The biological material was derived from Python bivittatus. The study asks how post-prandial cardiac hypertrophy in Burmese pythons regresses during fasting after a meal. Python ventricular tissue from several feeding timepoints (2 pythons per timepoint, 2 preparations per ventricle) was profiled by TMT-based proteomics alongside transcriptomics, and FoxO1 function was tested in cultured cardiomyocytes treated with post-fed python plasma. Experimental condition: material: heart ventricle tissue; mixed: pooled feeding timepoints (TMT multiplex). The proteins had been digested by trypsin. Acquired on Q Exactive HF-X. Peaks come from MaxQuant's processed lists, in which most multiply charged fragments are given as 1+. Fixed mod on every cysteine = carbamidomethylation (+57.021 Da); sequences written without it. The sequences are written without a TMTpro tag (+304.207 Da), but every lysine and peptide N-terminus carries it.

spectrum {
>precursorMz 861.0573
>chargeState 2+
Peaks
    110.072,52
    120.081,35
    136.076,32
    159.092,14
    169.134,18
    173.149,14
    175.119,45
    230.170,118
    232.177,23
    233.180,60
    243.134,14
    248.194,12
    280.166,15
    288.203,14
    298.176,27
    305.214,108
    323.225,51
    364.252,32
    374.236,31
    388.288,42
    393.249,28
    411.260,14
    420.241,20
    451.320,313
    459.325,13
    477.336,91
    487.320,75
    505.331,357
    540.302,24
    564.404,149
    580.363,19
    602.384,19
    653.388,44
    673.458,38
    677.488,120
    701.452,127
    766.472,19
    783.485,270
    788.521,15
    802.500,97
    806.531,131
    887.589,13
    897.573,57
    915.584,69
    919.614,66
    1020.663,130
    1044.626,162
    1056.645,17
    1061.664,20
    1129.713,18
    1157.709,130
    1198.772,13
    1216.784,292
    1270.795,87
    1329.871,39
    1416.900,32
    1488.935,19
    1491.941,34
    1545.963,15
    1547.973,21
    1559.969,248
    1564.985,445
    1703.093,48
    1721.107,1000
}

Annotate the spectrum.
m/z 243.134: internal IE
m/z 280.166: internal PVT-18
m/z 298.176: internal PVT
m/z 305.214: tag ion
m/z 364.252: a1
m/z 411.260: internal LPVT
m/z 451.320: y1
m/z 477.336: a2
m/z 487.320: b2-18
m/z 505.331: b2
m/z 540.302: internal PVTIE
m/z 564.404: y2
m/z 602.384: b3
m/z 653.388: internal PVTIEL
m/z 673.458: a4
m/z 677.488: y3
m/z 701.452: b4
m/z 788.521: y4-18
m/z 802.500: b5
m/z 806.531: y4
m/z 887.589: a6
m/z 897.573: b6-18
m/z 915.584: b6
m/z 919.614: y5
m/z 1020.663: y6
m/z 1044.626: b7
m/z 1129.713: a8
m/z 1157.709: b8
m/z 1198.772: y8-18
m/z 1216.784: y8
m/z 1270.795: b9
m/z 1329.871: y9
m/z 1721.107: prec

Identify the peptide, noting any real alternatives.
SLPVTIELLK
Match confidence: near certain, 99%